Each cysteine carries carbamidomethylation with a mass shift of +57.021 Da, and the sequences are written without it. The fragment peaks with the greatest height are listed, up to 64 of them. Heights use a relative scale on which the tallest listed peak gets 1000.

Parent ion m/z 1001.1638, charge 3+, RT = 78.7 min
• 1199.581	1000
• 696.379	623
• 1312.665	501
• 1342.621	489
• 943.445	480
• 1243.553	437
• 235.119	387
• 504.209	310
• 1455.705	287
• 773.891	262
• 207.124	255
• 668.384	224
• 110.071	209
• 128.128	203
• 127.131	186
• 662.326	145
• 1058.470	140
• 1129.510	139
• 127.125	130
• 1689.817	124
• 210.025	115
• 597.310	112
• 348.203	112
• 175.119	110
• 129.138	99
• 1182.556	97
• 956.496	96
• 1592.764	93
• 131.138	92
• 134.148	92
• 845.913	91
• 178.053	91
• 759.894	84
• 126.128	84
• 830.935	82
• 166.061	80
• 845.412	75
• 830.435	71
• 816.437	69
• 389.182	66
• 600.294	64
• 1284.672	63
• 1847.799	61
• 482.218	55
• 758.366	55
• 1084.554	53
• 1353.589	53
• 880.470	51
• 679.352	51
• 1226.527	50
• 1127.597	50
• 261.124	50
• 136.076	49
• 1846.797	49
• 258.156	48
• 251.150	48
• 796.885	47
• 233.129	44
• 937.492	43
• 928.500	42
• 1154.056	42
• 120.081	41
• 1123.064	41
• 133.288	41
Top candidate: RTPQNVPYQDLPHLVNADGQYLFCR
Probability correct: 99%
Close rivals: -
PTMs: only the fixed ones; Molecular formula: C133H201N39O39S; Mass error: +1.0 ppm; Backbone bonds with an ion: 17 of 24; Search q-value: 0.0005; Protein match: Monoglyceride lipase (Mgll, O35678); Residues: 9-33; Taxon: Mus musculus; Neutral mass: 3000.470 Da; Order not shown by the fragments: R1-T2, P3-N5, P7-Y8, G19-Q20, Y21-L22, F23-C24
Fragment matches:
  175.12 y1
  482.22 y3
  758.37 y5
  943.45 y7
  1058.47 y8
  1129.51 y9
  1243.55 y10
  1342.62 y11
  1455.71 y12
  1592.76 y13
  796.89 y13++
  1689.82 y14
  845.41 y14++
  258.16 b2
  597.31 b5
  696.38 b6
  956.50 b8
  1084.55 b9
  1199.58 b10
  600.29 b10++
  1312.67 b11
  773.89 b13++
  830.44 b14++
  1226.53 y10-NH3
  679.35 b6-NH3
  1182.56 b10-NH3
  668.38 a6
  928.50 a8
  1284.67 a11
  207.12 PH-CO internal
  233.13 PY-CO internal
  235.12 PH internal
  251.15 HL internal
  261.12 PY internal
  348.20 LPH internal
  389.18 PYQ internal
  504.21 PYQD internal
  110.07 imm(H)
  120.08 imm(F)
  136.08 imm(Y)
  830.94 b14++ isotope
  845.91 y14++ isotope

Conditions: Organisms in this study: Acyrthosiphon pisum and Mus musculus. Conditions of this sample: material: tissue membrane protein fraction (pooled TMT mix of six tissues); tmt channels: kidney, heart, brain, liver, brown adipose tissue, white adipose tissue (2 replicates each), tissue mixture; extract: SDC-ACE enriched de-palmitoylated peptides; method: TMTpro labelling, high pH RP fractionation, Orbitrap Exploris 480, HCD; fraction: high pH fraction 03. The proteins had been digested by trypsin. Fragmented by HCD.